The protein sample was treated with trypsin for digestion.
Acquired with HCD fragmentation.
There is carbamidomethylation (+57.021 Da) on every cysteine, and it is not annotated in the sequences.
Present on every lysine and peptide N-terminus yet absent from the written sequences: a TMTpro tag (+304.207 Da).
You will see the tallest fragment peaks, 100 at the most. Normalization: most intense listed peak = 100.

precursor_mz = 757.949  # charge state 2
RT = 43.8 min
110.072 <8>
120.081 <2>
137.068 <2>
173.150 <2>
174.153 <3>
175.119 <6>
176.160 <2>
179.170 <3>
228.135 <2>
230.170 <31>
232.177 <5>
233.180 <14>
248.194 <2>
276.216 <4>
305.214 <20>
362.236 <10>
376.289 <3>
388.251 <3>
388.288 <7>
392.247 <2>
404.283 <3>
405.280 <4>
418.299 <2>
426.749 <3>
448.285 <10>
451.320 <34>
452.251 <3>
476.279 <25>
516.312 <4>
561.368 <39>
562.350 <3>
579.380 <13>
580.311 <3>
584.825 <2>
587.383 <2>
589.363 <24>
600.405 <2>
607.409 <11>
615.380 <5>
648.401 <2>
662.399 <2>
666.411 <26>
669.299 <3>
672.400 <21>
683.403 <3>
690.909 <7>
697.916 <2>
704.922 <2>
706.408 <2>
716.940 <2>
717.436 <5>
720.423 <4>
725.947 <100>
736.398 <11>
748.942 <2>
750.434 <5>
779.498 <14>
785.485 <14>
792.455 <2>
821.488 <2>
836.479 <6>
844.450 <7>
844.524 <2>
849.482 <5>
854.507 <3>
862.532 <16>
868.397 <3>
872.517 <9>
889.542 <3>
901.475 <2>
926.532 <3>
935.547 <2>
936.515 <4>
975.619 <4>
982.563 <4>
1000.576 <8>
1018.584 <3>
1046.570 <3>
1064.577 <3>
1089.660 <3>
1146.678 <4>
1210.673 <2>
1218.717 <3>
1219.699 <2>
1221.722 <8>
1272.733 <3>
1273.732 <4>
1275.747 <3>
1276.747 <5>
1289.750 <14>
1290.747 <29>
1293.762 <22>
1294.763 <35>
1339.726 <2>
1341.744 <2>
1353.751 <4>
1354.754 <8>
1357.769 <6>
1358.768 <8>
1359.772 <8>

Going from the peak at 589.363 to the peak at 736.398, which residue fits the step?
Subtraction gives 147.035, which matches the residue mass of methionine (M) with oxidation (147.035).

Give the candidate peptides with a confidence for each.
  GNIM(ox)LSQK (99%)

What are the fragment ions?
305.214 tag ion | 362.236 b1 | 448.285 a2 | 451.320 y1 | 476.279 b2 | 561.368 a3 | 562.350 y2-NH3 | 579.380 y2 | 589.363 b3 | 648.401 y3-H2O | 666.411 y3 | 672.400 b4-CH4SO | 725.947 precursor-CH4SO++ | 736.398 b4 | 748.942 precursor-H2O++ | 779.498 y4 | 785.485 b5-CH4SO | 821.488 a5 | 849.482 b5 | 862.532 y5-CH4SO | 872.517 b6-CH4SO | 926.532 y5 | 936.515 b6 | 975.619 y6-CH4SO | 1000.576 b7-CH4SO | 1046.570 b7-H2O | 1064.577 b7 | 1089.660 y7-CH4SO

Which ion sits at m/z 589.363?
m/z 589.363 is assigned as b3, that is, the first 3 residues (GNI), charge 1+.